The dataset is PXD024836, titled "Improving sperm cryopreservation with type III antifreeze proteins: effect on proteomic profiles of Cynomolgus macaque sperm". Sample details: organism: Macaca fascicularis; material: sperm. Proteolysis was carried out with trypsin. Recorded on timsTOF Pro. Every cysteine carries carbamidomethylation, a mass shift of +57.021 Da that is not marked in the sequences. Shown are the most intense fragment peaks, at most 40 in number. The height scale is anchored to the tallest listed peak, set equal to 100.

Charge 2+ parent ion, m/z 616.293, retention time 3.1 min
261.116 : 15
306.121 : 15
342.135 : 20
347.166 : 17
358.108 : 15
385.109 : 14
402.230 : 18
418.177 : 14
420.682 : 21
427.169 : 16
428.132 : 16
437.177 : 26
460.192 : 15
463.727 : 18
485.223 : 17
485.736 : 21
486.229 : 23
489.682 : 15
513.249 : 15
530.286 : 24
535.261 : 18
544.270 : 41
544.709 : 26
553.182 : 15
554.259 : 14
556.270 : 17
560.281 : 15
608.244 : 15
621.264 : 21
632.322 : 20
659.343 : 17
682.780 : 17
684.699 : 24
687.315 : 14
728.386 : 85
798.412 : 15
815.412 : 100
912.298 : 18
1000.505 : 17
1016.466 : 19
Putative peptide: SGSGQSPTQGTPK - 99%
Elemental formula: C49H82N16O21 | Monoisotopic mass: 1230.5840 Da | Share of listed intensity explained: 38% | Bond coverage: 6 of 12 | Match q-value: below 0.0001 | Neutral mass: 1230.571 Da
Identified fragments: y8 at 815.412, y7 at 728.386, y11(2+) at 544.270, y5 at 530.286, y9-NH3(2+) at 463.727, y4 at 402.230, y11-H2O(2+) at 535.261, y10 at 1000.505, y8-NH3 at 798.412